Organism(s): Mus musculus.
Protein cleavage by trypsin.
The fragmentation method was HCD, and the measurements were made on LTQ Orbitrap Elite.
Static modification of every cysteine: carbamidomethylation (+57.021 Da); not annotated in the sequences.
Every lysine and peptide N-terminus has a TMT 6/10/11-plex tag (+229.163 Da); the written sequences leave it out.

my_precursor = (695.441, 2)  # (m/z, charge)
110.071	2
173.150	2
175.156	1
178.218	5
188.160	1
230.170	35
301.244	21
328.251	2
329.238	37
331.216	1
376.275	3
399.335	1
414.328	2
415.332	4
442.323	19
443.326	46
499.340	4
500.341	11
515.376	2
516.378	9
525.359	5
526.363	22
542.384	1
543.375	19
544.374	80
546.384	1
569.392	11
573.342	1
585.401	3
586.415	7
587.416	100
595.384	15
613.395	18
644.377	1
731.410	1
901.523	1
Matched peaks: 230.170 -> tag ion, 331.216 -> b1, 376.275 -> y1, 546.384 -> y3, 573.342 -> b3, 644.377 -> b4, 731.410 -> b5, 901.523 -> b7
Best candidate: TLEASLGLK
Posterior probability: 90%
Elemental formula: C57[13C]8H114N12[15N]2O18 | Matched intensity: 9% | Bonds covered: 7 of 8 | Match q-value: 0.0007